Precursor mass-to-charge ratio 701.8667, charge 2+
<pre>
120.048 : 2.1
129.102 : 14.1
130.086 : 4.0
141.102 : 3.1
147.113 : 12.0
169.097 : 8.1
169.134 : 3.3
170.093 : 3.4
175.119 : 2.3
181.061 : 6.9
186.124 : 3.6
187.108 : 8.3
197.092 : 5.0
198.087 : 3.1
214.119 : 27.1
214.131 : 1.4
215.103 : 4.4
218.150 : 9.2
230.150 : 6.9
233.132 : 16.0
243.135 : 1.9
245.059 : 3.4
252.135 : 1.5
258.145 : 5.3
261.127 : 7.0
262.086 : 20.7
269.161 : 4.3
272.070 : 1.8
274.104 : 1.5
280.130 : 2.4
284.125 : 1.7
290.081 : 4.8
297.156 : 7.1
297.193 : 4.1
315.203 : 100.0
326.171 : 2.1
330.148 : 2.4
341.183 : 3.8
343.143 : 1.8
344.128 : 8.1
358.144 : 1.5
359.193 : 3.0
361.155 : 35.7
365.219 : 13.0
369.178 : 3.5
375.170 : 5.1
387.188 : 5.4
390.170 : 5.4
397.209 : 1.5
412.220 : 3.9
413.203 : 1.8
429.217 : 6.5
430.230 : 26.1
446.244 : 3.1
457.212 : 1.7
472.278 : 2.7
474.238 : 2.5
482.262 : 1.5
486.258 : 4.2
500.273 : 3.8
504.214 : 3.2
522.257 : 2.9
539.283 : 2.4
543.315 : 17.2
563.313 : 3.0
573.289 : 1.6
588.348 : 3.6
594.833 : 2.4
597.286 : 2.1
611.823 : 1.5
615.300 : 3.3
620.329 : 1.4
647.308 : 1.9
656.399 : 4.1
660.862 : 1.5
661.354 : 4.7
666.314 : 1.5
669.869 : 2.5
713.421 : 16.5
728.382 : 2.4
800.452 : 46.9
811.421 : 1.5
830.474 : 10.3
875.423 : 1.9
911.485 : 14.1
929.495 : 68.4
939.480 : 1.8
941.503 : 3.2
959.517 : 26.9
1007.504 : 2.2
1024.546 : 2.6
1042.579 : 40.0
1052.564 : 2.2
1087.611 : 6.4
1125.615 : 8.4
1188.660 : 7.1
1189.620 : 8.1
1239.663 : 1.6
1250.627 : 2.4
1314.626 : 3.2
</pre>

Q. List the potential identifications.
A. VNM[+15.9949]IESGIIDPAK, very strong

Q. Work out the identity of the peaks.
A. y3+ 315.20 | y9+ 929.50 | y8+ 800.45 | y10+ 1042.58 | b3+ 361.16 | b2+ 214.12 | y4+ 430.23 | int NM[+15.9949] 262.09 | y5+ 543.32 | y7+ 713.42 | int M[+15.9949]I-CO 233.13 | y1-H2O+ 129.10 | y9-H2O+ 911.49 | y1+ 147.11 | y2+ 218.15 | y11-CH4SO+ 1125.62 | y11+ 1189.62 | b3-NH3+ 344.13 | int PA 169.10 | b3-CH4SO+ 297.16 | int M[+15.9949]I 261.13 | int IESG 387.19 | int M[+15.9949]IE 390.17 | int SGI 258.15 | int NM[+15.9949]I 375.17 | b2-NH3+ 197.09 | y6+ 656.40 | y3-H2O+ 297.19 | y1-NH3+ 130.09 | y4-H2O+ 412.22 | a2+ 186.12 | int NM[+15.9949]IE 504.21 | int PA-CO 141.10 | a4+ 446.24 | b10-CH4SO+ 1024.55 | b4+ 474.24 | parent-CH4SO++ 669.87 | b5-CH4SO+ 539.28 | int IDP 326.17 | int IE 243.14 | y4-NH3+ 413.20 | b3-H2O+ 343.14 | b4-NH3+ 457.21 | int DPA 284.13 | y12-CH4SO+ 1239.66 | int ESG 274.10 | int IDPA 397.21

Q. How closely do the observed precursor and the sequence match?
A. The error is +1.1 ppm relative to the theoretical m/z of 701.8660.